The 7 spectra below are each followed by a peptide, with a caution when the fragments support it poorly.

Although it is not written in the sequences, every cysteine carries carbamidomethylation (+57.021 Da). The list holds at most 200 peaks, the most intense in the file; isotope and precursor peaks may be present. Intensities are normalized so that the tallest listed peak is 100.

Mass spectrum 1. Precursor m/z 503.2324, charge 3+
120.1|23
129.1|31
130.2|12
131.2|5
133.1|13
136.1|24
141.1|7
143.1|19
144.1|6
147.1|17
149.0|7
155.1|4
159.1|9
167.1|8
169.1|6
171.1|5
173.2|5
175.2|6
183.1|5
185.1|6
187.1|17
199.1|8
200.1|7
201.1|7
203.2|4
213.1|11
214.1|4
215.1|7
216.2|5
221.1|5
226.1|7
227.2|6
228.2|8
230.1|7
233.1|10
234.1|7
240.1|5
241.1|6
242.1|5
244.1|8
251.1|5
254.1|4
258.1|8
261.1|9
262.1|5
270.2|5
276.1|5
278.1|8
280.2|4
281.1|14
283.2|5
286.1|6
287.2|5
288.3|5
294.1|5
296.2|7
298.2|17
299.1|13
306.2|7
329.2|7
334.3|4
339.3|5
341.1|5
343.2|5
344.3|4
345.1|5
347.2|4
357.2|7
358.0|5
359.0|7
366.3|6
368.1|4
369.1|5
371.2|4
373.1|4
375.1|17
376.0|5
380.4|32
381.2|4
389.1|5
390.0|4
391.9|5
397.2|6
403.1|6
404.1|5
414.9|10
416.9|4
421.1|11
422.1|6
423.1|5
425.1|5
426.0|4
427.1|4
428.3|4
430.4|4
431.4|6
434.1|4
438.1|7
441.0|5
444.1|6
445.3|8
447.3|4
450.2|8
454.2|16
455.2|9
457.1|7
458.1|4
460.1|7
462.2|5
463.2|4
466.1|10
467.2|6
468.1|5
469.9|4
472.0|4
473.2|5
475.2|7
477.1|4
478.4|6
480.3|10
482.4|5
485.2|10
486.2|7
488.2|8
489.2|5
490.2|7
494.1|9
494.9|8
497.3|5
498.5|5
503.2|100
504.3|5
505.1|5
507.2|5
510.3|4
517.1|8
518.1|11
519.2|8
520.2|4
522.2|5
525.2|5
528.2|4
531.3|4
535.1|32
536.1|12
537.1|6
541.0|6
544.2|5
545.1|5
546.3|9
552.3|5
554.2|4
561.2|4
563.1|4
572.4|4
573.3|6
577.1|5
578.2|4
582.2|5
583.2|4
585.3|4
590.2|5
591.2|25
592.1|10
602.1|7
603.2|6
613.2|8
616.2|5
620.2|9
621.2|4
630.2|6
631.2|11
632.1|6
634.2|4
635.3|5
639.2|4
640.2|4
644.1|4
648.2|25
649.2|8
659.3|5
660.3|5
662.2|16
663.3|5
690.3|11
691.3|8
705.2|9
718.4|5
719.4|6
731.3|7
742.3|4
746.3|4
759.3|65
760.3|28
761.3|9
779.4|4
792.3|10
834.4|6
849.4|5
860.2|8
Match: CPYNLTPAHCFK [firm]
Elemental formula: C67H98N18O18S2
Protein's organism: Plasmodium berghei
Explained peaks: 147.1: y1; 294.1: y2; 454.2: y3; 591.2: y4; 662.2: y5; 759.3: y6; 380.4: y6^2; 421.1: b3; 535.1: b4; 648.2: b5; 375.1: b6^2; 129.1: y1-H2O; 517.1: b4-H2O; 518.1: b4-NH3; 630.2: b5-H2O; 631.2: b5-NH3; 120.1: imm F; 136.1: imm Y; 536.1: b4+i; 592.1: y4+i; 632.1: b5-NH3+i; 649.2: b5+i; 663.3: y5+i; 760.3: y6+i

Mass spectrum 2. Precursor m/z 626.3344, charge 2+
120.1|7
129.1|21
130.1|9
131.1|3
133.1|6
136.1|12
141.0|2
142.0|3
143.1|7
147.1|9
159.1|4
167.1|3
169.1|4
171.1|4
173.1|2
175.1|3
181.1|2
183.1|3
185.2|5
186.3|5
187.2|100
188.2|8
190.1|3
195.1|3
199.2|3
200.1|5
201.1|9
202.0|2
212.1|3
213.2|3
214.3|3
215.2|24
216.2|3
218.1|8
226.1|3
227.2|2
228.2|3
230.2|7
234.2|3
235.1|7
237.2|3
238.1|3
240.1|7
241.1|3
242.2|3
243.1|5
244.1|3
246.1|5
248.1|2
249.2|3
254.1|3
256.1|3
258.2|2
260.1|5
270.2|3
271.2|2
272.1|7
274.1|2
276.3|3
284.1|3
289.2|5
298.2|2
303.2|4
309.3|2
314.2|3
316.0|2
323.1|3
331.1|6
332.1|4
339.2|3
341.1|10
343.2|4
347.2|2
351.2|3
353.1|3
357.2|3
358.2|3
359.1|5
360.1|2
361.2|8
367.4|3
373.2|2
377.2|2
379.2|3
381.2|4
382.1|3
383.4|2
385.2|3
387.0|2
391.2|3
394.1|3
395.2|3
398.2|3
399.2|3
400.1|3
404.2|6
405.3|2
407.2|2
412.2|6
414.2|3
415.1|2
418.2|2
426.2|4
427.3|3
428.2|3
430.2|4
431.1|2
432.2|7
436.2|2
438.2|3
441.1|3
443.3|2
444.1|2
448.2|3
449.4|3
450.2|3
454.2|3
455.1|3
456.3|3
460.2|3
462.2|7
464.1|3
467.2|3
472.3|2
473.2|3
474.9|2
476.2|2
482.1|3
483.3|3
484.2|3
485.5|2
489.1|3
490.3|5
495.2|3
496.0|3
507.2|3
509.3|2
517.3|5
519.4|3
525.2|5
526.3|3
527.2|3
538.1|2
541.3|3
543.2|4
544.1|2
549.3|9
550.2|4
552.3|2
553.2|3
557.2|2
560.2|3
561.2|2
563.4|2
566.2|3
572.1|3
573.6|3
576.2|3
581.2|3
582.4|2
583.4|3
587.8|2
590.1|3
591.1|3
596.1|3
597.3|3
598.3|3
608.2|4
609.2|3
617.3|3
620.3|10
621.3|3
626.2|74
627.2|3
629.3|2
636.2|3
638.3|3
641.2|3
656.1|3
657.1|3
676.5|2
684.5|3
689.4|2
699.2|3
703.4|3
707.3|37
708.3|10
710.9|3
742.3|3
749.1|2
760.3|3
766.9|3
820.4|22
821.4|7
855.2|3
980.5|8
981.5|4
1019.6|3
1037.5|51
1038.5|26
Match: TLGCISASTTIK [firm]
Elemental formula: C52H94N14O19S
Explained peaks: 147.1: y1; 260.1: y2; 361.2: y3; 549.3: y5; 620.3: y6; 707.3: y7; 820.4: y8; 980.5: y9; 1037.5: y10; 215.2: b2; 272.1: b3; 432.2: b4; 703.4: b7; 129.1: y1-H2O; 254.1: b3-H2O; 414.2: b4-H2O; 187.2: a2; 404.2: a4; 550.2: y5+i; 621.3: y6+i; 708.3: y7+i; 821.4: y8+i; 981.5: y9+i; 1038.5: y10+i

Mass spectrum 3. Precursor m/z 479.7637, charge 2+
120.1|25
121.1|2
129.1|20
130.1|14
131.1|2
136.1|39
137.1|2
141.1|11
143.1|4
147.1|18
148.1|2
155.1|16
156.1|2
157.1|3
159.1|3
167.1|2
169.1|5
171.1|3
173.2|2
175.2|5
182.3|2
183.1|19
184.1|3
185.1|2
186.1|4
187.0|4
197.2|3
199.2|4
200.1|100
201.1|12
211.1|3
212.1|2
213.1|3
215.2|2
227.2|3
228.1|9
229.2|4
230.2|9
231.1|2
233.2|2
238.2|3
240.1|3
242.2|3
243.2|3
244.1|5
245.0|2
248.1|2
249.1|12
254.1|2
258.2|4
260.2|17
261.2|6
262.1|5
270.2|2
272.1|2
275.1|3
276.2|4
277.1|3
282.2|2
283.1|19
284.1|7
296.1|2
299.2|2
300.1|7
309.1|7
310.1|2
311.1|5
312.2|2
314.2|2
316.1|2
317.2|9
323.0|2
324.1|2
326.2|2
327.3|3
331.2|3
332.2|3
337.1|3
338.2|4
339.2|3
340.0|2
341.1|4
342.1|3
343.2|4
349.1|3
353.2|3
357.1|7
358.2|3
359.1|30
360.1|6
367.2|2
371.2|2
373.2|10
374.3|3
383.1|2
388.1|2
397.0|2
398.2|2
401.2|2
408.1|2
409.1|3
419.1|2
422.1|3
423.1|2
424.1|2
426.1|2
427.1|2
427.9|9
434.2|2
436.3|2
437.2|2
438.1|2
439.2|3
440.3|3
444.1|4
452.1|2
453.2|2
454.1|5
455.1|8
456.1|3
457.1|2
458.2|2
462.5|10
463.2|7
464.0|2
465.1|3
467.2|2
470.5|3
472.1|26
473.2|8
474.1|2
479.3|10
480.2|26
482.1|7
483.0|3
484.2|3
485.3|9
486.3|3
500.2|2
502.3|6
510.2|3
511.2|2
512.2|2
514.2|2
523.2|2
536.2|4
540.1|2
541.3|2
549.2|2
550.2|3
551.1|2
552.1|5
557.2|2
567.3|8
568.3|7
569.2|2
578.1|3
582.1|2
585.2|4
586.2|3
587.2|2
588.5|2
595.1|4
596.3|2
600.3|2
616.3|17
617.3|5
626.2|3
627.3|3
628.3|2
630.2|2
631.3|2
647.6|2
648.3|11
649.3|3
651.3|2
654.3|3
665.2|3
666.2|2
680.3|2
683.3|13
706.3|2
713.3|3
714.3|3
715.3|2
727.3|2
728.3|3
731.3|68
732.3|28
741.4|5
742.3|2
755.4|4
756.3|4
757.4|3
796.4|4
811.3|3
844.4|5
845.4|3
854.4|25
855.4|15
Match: NINN[+0.9840]Q[+0.9840]LIK [tentative] / NIN[+0.9840]NQ[+0.9840]LIK [tentative]
Too few site-determining ions to place the modification firmly.
Explained peaks, taking the likeliest candidate: 147.1: y1; 260.2: y2; 373.2: y3; 731.3: y6; 228.1: b2; 129.1: y1-H2O; 485.3: y4-NH3; 211.1: b2-NH3; 200.1: a2; 374.3: y3+i; 486.3: y4-NH3+i; 732.3: y6+i

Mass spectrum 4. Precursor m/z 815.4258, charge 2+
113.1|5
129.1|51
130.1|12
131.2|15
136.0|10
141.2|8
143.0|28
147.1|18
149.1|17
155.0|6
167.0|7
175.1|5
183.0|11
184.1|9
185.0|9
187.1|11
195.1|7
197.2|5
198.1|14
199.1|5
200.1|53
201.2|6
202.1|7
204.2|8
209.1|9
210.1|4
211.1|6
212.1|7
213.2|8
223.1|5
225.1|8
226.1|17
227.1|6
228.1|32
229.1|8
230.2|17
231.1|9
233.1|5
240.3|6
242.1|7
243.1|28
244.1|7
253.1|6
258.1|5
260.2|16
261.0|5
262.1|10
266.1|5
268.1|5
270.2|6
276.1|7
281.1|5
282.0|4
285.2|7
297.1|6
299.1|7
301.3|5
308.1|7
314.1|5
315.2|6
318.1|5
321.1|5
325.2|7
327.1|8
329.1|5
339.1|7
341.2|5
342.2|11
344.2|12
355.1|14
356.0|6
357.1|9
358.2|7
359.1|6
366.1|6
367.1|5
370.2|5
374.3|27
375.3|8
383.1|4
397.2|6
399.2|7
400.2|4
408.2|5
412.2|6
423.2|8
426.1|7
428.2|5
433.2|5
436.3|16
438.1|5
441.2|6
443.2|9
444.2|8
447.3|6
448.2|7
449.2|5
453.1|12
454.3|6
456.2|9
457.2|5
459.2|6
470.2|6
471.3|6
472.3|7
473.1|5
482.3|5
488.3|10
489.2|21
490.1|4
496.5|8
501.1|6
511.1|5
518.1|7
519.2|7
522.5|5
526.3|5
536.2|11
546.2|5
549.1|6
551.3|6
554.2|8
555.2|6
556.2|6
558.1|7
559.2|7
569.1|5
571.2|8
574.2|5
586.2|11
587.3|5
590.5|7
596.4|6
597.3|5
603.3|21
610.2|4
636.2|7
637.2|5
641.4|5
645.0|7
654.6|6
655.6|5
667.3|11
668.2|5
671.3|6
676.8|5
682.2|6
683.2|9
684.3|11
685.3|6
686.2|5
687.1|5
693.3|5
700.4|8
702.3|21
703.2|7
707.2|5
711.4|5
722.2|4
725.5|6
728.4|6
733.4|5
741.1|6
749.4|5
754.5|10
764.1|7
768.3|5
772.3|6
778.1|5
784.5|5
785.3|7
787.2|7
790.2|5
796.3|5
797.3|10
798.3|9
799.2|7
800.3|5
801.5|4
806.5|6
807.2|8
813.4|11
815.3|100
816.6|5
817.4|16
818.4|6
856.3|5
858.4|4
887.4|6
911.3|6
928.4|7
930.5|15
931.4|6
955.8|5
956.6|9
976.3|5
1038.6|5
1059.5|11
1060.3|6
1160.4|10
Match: NLNKTEIDVNN[+0.9840]NIK [tentative] / NLNKTEIDVNNN[+0.9840]IK [tentative]
Too few site-determining ions to place the modification firmly.
Explained peaks, taking the likeliest candidate: 147.1: y1; 260.2: y2; 374.3: y3; 489.2: y4; 603.3: y5; 702.3: y6; 930.5: y8; 1059.5: y9; 228.1: b2; 342.2: b3; 470.2: b4; 571.2: b5; 700.4: b6; 813.4: b7; 928.4: b8; 129.1: y1-H2O; 243.1: y2-NH3; 471.3: y4-H2O; 684.3: y6-H2O; 211.1: b2-NH3; 200.1: a2; 806.5: precursor-H2O^2; 375.3: y3+i; 490.1: y4+i; 703.2: y6+i; 931.4: y8+i; 1060.3: y9+i

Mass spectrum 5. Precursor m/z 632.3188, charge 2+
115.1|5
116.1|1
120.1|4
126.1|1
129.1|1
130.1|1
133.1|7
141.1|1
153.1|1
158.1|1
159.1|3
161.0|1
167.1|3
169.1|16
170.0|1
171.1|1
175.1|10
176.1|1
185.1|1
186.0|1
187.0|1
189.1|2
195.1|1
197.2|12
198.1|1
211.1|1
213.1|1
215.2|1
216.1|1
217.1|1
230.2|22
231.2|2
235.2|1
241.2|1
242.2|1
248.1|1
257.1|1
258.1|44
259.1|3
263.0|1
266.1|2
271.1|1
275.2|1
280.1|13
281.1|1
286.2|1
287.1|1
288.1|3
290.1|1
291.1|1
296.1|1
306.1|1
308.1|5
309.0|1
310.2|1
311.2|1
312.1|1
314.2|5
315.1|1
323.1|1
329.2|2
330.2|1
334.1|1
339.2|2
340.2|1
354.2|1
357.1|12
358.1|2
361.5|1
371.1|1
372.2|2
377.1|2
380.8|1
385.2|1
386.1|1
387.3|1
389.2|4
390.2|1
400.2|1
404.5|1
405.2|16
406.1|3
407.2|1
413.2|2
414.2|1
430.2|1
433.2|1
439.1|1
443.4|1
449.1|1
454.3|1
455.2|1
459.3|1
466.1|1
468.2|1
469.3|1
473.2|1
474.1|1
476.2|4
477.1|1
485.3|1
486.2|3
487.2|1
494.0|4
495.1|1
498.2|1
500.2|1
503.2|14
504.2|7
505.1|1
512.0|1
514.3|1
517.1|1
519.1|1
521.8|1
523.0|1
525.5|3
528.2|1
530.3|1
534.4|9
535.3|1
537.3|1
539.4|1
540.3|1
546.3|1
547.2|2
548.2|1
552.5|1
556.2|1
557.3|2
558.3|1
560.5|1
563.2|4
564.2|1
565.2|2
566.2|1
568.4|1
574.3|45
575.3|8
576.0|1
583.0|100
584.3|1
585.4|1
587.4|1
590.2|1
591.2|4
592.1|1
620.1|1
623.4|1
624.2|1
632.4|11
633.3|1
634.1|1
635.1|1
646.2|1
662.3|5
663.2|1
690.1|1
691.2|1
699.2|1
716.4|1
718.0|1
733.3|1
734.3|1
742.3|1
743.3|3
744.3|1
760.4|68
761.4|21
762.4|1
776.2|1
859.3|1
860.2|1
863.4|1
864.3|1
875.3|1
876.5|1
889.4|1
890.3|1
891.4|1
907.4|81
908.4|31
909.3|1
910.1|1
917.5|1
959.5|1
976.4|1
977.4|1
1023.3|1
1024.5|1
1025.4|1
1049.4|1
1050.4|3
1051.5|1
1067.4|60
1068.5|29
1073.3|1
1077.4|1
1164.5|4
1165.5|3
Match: VPCFWANTLR [firm]
Elemental formula: C58H86N16O14S
Explained peaks: 175.1: y1; 288.1: y2; 389.2: y3; 503.2: y4; 574.3: y5; 760.4: y6; 907.4: y7; 1067.4: y8; 534.4: y8^2; 1164.5: y9; 583.0: y9^2; 197.2: b2; 357.1: b3; 504.2: b4; 557.3: y5-NH3; 1050.4: y8-NH3; 339.2: b3-H2O; 169.1: a2; 476.2: a4; 662.3: a5; 120.1: imm F; 159.1: imm W; 358.1: b3+i; 390.2: y3+i; 505.1: b4+i; 558.3: y5-NH3+i; 575.3: y5+i; 908.4: y7+i; 1051.5: y8-NH3+i; 1068.5: y8+i; 1165.5: y9+i

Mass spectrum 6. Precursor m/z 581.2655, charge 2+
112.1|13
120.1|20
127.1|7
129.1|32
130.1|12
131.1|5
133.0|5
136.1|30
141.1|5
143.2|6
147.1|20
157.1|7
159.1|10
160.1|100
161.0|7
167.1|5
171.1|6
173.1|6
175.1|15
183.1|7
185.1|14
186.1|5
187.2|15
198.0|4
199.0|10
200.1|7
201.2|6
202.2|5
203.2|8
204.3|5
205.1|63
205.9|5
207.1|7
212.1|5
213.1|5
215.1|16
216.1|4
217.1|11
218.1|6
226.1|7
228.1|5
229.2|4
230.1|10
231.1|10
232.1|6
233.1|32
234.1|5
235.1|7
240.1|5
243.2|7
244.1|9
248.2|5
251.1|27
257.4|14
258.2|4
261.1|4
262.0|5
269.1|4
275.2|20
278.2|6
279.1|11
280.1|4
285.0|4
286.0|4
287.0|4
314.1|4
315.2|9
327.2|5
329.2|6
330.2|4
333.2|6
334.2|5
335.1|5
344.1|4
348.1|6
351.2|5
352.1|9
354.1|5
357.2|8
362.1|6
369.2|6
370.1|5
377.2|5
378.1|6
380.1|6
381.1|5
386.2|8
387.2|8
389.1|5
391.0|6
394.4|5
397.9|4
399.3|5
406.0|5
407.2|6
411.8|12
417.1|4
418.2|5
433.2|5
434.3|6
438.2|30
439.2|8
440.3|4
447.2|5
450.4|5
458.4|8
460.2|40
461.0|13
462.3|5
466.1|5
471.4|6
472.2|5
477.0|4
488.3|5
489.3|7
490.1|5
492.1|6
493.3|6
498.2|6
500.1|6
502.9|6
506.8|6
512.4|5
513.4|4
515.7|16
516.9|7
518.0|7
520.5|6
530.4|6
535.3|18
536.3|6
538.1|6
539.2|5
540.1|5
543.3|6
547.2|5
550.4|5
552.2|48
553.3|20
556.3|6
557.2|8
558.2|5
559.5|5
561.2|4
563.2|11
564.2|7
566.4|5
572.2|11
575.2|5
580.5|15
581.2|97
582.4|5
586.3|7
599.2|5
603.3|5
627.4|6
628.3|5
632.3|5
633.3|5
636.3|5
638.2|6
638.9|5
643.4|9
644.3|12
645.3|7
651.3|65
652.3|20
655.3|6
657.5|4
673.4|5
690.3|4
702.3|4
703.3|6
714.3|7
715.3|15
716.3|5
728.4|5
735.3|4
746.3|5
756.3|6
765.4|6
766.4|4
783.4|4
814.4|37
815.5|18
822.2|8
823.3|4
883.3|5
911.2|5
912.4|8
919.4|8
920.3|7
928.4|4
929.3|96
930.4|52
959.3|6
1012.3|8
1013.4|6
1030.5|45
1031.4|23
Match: MTN[+0.9840]YVNYGAK [good] / MTNYVN[+0.9840]YGAK [speculative]
Too few site-determining ions to place the modification firmly.
Elemental formula: C51H76N12O17S
Explained peaks, taking the likeliest candidate: 147.1: y1; 275.2: y3; 438.2: y4; 552.2: y5; 651.3: y6; 814.4: y7; 929.3: y8; 1030.5: y9; 515.7: y9^2; 233.1: b2; 348.1: b3; 129.1: y1-H2O; 535.3: y5-NH3; 912.4: y8-NH3; 215.1: b2-H2O; 205.1: a2; 572.2: precursor-H2O^2; 136.1: imm Y; 439.2: y4+i; 536.3: y5-NH3+i; 553.3: y5+i; 652.3: y6+i; 815.5: y7+i; 930.4: y8+i; 1031.4: y9+i

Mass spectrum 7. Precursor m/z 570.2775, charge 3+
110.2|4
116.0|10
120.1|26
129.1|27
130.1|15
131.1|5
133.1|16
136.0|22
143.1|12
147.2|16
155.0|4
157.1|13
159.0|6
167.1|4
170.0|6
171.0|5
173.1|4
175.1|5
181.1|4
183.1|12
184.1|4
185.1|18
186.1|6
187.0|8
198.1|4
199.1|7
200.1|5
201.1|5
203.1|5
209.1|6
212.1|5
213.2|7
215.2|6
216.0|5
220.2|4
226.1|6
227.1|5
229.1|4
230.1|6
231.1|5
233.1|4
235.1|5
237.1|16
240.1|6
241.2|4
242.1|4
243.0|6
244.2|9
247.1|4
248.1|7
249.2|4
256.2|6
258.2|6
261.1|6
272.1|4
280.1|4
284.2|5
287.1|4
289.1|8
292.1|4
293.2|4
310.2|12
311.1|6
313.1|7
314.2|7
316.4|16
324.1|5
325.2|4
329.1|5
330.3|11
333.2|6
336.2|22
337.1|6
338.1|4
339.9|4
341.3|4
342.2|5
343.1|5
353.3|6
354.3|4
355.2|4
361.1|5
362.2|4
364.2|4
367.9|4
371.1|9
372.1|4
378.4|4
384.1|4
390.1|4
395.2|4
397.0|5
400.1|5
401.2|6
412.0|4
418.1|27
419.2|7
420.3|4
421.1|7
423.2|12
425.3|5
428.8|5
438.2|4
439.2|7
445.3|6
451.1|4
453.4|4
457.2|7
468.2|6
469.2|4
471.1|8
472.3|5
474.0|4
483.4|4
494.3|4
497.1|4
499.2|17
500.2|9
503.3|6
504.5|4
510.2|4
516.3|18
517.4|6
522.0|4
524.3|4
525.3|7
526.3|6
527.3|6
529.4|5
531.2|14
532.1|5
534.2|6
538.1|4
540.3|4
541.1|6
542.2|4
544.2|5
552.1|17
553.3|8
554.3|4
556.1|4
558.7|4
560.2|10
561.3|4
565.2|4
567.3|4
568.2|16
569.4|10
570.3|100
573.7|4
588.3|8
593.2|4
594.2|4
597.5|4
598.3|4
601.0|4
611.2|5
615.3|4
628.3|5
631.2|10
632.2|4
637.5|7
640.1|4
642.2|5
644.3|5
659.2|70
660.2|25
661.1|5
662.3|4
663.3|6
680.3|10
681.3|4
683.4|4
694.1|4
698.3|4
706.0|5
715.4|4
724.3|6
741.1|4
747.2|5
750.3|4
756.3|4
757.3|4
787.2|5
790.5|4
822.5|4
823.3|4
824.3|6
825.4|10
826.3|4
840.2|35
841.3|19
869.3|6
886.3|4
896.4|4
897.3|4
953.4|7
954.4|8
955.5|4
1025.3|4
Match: VHVYCPLCQEIYK [firm]
Elemental formula: C77H117N19O21S2
Explained peaks: 147.2: y1; 310.2: y2; 423.2: y3; 552.1: y4; 680.3: y5; 840.2: y6; 953.4: y7; 237.1: b2; 336.2: b3; 499.2: b4; 659.2: b5; 330.3: b5^2; 756.3: b6; 869.3: b7; 129.1: y1-H2O; 534.2: y4-H2O; 663.3: y5-NH3; 209.1: a2; 136.0: imm Y; 553.3: y4+i; 660.2: b5+i; 681.3: y5+i; 841.3: y6+i

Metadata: This one is from Plasmodium berghei anka. Fragments were measured at unit resolution, so match them within 0.5 m/z.